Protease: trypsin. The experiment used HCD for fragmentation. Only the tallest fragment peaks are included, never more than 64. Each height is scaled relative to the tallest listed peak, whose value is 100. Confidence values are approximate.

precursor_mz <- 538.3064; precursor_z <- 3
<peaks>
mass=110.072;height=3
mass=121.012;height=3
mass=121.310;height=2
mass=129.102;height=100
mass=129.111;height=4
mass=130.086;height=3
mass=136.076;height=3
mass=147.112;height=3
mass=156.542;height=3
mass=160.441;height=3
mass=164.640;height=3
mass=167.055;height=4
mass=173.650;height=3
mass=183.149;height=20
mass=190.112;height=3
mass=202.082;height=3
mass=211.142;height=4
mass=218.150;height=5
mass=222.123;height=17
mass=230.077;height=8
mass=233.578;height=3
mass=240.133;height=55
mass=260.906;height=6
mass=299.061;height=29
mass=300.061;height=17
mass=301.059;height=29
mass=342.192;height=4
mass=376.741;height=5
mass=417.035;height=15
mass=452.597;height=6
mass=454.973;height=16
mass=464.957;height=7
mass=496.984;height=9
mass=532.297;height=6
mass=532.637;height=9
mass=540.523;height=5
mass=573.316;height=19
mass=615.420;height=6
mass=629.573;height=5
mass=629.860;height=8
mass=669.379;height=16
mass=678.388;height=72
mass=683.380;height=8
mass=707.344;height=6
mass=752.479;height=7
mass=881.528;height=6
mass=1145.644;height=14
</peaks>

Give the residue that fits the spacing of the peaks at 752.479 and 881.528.
Delta = 129.049; match: glutamate (E) (residue mass 129.043).

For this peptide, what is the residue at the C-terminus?
K, lysine.

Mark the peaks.
147.11 y1
218.15 y2
615.42 y6
752.48 y7
376.74 y7^2+
881.53 y8
1145.64 y10
573.32 y10^2+
629.86 y11^2+
678.39 y12^2+
452.60 y12^3+
129.10 y1-H2O
130.09 y1-NH3
669.38 y12-H2O^2+
240.13 b2-H2O
532.30 precursor-H2O^3+
532.64 precursor-NH3^3+
183.15 internal PL-CO
211.14 internal PL
110.07 imm H
136.08 imm Y

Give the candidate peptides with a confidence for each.
EKPLTYEHGVKLAK 99%